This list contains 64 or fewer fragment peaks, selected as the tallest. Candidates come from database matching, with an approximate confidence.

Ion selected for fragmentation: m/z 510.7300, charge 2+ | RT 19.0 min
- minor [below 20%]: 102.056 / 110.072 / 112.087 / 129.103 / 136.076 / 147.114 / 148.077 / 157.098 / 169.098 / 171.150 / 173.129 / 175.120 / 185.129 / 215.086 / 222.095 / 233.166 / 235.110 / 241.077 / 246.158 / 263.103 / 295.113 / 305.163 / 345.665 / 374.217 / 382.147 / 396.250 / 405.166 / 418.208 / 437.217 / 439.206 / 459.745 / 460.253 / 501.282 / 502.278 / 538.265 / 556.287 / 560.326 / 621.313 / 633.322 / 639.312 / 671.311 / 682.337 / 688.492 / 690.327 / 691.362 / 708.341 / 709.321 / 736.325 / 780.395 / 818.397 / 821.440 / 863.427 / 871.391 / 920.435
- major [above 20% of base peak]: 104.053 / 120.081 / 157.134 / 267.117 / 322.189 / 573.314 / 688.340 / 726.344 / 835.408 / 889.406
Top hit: MYSTTDFR [99%]
Formula: C44H65N11O15S | Precursor mass error: +7.1 ppm | Backbone bonds with an ion: 7 of 7 | Taxon: Nitratidesulfovibrio vulgaris | Order not fixed by the main ion series: none
Interpreted peaks: immonium M (104.05); immonium R-NH3 (112.09); immonium F (120.08); immonium Y (136.08); y1+ (175.12); internal DF-CO (235.11); internal DF (263.10); a2+ (267.12); b2+ (295.11); y2-NH3+ (305.16); y2+ (322.19); b3+ (382.15); internal STTD (405.17); y3+ (437.22); y4+ (538.27); y5+ (639.31); y6-H2O+ (708.34); y6-NH3+ (709.32); y6+ (726.34); y7-H2O+ (871.39); y7+ (889.41)
Probably mixed in: ALFDAQQAR (2+), giving b2+ (185.13); y2+ (246.16); y3+ (374.22); y4+ (502.28); y5+ (573.31); y6+ (688.34); y7+ (835.41)

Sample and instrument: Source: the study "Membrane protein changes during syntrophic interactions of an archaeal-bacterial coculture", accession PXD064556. The study covers Nitratidesulfovibrio vulgaris str. Hildenborough and Methanococcus maripaludis S2. Recorded for this sample: material: whole cells; medium: CCMA medium, anaerobic, 37 °C; time: stationary phase. Protein cleavage by trypsin. The fragmentation method was HCD, and the measurements were made on Orbitrap Exploris 480.